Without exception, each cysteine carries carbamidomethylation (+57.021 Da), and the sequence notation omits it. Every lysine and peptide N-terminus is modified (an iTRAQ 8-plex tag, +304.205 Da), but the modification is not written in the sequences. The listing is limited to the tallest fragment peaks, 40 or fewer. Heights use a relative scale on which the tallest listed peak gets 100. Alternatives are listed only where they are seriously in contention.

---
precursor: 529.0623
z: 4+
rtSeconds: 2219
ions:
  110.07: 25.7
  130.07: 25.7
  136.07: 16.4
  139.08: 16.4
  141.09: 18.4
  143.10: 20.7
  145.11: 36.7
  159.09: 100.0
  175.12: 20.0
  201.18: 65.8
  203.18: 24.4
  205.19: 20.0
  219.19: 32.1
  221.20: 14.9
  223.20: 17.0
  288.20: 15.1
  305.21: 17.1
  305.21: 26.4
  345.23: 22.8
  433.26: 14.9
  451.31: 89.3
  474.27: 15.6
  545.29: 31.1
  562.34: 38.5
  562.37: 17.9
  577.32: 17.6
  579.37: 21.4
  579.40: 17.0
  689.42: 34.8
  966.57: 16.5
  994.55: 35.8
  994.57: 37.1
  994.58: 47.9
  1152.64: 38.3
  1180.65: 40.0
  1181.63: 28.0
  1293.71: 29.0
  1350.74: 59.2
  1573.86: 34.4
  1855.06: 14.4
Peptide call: RLDFTGWLGAIQK
Estimated probability: 99%
Other possibilities: n/a
Mods: only the fixed ones; Formula: C84[13C]14H157N25[15N]2O24; Matched intensity: 42%; Backbone bonds with an ion: 7 of 12; From protein: ArfGAP with RhoGAP domain, ankyrin repeat and PH domain 1 (ARAP1, A0ABI7ZJL3); Protein positions: 963-975; Residues whose order the peaks leave open: R1-D3, F4-G6, A10-I11
Annotated peaks: 159.09: immonium W, 451.31: y1, 1350.74: b9, 1180.65: b7, 562.34: y2-NH3, 1152.64: a7, 994.57: b6, 689.42: b3, 1293.71: b8, 305.21: intact tag, 579.37: y2

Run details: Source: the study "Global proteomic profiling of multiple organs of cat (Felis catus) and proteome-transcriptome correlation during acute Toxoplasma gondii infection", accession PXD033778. Sample source (organism): Felis catus. Recorded for this sample: time: 7 days post-infection. The peptides come from proteins digested with trypsin. What were the spectra measured on? TripleTOF 5600.